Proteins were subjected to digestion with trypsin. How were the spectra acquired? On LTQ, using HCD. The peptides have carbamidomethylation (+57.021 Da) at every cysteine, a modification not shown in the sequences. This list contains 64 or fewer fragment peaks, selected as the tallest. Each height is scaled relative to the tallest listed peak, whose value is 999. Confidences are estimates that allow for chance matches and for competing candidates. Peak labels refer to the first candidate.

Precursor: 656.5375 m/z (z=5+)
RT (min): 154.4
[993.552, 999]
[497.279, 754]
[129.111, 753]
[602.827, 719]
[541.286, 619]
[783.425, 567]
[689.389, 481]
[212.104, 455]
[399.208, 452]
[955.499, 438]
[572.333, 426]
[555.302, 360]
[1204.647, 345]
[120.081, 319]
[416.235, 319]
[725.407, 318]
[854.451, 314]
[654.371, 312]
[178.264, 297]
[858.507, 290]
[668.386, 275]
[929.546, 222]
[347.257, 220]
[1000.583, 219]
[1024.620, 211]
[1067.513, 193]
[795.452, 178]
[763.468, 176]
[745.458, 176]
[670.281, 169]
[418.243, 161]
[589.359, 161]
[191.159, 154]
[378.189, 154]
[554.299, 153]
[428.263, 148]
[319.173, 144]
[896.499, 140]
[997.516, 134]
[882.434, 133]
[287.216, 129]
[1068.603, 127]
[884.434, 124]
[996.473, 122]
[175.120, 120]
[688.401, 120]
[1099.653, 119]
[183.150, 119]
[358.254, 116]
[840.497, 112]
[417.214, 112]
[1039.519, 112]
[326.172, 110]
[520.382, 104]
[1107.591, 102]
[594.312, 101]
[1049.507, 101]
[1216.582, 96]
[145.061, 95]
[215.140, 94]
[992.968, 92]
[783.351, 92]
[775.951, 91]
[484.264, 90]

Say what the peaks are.
imm(F) 120.081; b2 145.061; y1 175.120; y9+++ 319.173; y4 484.264; y5 541.286; y6 654.371; b7 670.281; y7 725.407; y8 854.451; b9 882.434; y9 955.499; b20++ 992.968; b11 996.473; a12 1039.519; b21++ 1049.507; b12 1067.513

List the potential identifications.
SGESTHALVGGAFAAERPDMILLTEAIGAHTR (very high, 99%)

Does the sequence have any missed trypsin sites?
No missed sites.